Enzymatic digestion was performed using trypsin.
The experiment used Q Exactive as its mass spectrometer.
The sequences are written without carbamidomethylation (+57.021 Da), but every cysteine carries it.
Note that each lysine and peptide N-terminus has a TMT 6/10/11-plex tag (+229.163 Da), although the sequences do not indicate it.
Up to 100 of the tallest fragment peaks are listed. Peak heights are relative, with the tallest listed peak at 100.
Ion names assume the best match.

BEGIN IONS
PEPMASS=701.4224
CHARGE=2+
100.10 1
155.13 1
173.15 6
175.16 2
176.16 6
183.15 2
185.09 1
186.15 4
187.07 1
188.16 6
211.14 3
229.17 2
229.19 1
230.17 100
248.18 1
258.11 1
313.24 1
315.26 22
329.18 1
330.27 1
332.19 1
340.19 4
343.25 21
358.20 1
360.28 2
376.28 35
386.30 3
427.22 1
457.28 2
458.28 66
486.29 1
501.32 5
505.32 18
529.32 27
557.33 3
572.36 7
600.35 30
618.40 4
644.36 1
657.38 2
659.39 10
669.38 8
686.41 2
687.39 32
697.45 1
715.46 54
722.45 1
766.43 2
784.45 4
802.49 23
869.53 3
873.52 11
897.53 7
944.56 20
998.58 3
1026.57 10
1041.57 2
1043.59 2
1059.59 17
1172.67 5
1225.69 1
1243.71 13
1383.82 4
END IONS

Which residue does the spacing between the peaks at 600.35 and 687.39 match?
Peak-to-peak difference 87.04; matches serine (S), residue mass 87.03.

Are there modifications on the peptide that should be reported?
No, none.

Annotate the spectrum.
376.28 [y1] | 505.32 [y2] | 618.40 [y3] | 715.46 [y4] | 802.49 [y5] | 873.52 [y6] | 944.56 [y7] | 1059.59 [y8] | 343.25 [b1] | 458.28 [b2] | 529.32 [b3] | 600.35 [b4] | 687.39 [b5] | 897.53 [b7] | 1026.57 [b8] | 697.45 [y4-H2O] | 1041.57 [y8-H2O] | 669.38 [b5-H2O] | 766.43 [b6-H2O] | 315.26 [a1] | 501.32 [a3] | 572.36 [a4] | 659.39 [a5] | 869.53 [a7] | 183.15 [int PL-CO] | 185.09 [int SP] | 187.07 [int DA] | 211.14 [int PL] | 258.11 [int DAA] | 340.19 [int PLE] | 427.22 [int SPLE] | 230.17 [cleaved tag]

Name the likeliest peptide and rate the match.
IDAASPLEK [99%]

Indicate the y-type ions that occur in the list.
y1, y2, y3, y4, y5, y6, y7 and y8.

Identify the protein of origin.
Alcohol dehydrogenase 1A (ADH1A, P07327), residues 161 to 169; the same sequence is also encoded elsewhere (other genes: 2).

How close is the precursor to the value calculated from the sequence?
Theoretical m/z 701.4213; mass error +1.5 ppm.